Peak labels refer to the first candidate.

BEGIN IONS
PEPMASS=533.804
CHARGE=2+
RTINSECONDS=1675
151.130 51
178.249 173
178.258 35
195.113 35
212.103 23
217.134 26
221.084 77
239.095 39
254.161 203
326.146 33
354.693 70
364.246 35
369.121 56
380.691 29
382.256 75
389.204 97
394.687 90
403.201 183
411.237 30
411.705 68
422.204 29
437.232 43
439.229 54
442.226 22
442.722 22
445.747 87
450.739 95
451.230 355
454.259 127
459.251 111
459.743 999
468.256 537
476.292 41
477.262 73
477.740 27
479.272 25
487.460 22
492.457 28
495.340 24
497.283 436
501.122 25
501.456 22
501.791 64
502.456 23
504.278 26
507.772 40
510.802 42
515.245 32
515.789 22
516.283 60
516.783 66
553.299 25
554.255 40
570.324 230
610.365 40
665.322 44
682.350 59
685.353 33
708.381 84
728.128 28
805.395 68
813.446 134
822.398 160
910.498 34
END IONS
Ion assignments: b8-NH3^2 at 459.743 | b8^2 at 468.256 | b4 at 497.283 | y5 at 570.324 | b2 at 254.161 | b7-NH3^2 at 403.201 | y7 at 813.446 | b8-H2O^2 at 459.251 | b6 at 708.381 | b3 at 382.256 | b6^2 at 354.693 | b7-NH3 at 805.395 | internal PNNL at 439.229 | b3-H2O at 364.246 | y8 at 910.498 | y6 at 685.353 | internal PNN at 326.146 | y5-NH3 at 553.299 | b4-H2O at 479.272 | internal PN at 212.103
Possible peptides:
1) RPKDPNNLL	99%
Chemical formula: C46H79N15O14 | Calculated mass: 1065.5931 Da | Share of listed intensity explained: 57% | Bond coverage: 6 of 8 | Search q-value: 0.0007 | Species: Homo sapiens

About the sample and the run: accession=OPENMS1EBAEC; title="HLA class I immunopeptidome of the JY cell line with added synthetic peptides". The analysed material came from Homo sapiens. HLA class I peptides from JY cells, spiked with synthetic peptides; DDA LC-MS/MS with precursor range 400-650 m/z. Sample details: strain: JY cell line. No protease was used to prepare these peptides. MS/MS fragmentation: CID.